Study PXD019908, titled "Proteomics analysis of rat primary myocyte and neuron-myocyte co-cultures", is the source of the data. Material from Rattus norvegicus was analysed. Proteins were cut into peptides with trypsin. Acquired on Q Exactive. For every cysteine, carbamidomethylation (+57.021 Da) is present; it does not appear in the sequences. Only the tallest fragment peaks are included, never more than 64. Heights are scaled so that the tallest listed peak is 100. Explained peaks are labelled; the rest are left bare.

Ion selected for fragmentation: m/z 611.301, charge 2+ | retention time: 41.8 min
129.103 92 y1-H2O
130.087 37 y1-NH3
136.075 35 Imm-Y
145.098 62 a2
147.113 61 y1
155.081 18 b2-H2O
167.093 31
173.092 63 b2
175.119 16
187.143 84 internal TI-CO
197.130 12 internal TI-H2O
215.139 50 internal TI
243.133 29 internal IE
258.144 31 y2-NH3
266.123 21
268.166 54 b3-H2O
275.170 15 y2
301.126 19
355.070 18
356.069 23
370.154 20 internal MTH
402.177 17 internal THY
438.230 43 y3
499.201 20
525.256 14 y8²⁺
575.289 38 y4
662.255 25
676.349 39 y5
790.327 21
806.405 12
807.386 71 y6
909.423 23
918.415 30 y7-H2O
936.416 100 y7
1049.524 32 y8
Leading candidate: ATIEMTHYQK
Estimated probability: 99%
Calculated monoisotopic mass: 1220.5860 Da
Backbone bonds with an ion: 8 of 9
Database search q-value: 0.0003
Observed mass: 1220.587 Da
Residues the ladder does not order: A1-T2